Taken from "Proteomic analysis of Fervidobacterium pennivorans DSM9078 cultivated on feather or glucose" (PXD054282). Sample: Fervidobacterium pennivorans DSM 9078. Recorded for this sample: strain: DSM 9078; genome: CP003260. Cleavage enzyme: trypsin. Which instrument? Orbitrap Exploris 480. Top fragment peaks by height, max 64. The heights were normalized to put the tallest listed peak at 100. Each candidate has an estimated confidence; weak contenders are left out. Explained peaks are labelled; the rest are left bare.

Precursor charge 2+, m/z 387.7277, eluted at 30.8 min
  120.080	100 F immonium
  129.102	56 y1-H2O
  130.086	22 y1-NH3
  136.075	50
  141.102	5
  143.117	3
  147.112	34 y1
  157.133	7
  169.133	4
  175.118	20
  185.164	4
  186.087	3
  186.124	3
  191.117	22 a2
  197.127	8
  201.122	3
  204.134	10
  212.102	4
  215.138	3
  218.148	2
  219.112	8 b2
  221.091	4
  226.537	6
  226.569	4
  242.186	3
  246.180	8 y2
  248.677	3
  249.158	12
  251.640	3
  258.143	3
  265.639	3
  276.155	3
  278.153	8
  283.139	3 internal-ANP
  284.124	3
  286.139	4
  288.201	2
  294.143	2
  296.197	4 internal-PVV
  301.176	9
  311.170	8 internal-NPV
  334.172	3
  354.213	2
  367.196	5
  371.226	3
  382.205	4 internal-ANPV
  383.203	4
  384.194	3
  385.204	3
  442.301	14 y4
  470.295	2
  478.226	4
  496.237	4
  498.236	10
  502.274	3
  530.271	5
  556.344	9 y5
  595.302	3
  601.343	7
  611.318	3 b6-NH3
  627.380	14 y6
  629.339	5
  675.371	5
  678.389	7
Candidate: FANPVVK (confidence 99%)
Modifications: none
Chemical formula: C37H59N9O9
Matched intensity: 53%
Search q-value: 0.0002
Protein match: ABC-type multidrug transport system, permease component (Ferpe_0959, H9UC26)
Species: Fervidobacterium pennivorans
Observed mass: 773.441 Da
Order taken from the database: P4-V5
Probably mixed in: LKEVVVEYGK/3 at m/z 388.56, with y2 204.134, b2 242.186, y3 367.196, b3 371.226, b4 470.295, y4 496.237, y5 595.302